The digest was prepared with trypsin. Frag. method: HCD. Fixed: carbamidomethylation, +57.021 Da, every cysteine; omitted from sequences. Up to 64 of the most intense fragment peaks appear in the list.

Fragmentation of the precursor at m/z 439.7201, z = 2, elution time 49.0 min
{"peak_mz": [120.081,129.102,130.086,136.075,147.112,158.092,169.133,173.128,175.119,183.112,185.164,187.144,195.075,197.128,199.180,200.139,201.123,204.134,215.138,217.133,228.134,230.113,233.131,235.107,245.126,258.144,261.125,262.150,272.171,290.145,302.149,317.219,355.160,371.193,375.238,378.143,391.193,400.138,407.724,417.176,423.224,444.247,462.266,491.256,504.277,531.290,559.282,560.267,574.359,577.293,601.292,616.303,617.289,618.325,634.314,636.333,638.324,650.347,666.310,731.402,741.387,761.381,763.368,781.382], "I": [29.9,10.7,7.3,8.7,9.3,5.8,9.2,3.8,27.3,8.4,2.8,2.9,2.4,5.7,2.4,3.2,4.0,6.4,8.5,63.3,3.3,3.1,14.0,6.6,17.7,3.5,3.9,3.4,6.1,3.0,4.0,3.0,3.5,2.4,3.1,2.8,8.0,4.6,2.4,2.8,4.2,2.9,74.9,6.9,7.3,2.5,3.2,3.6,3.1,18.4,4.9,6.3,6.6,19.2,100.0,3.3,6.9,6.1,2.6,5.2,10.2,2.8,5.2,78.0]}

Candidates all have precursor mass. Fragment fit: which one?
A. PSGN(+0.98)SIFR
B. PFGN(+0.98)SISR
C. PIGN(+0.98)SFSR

B, sequence PFGN(+0.98)SISR.

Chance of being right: 0.99
Labelled peaks:
ion	m/z
y1	175.119
y2	262.150
y3	375.238
y4	462.266
y5	577.293
y6	634.314
y7	781.382
y7(2+)	391.193
b2	245.126
b3	302.149
b4	417.176
b6	617.289
y1-NH3	158.092
y5-H2O	559.282
y5-NH3	560.267
y6-H2O	616.303
y7-H2O	763.368
a2	217.133
internal SI-CO	173.128
internal SI-H2O	183.112
internal SI	201.123
imm. F	120.081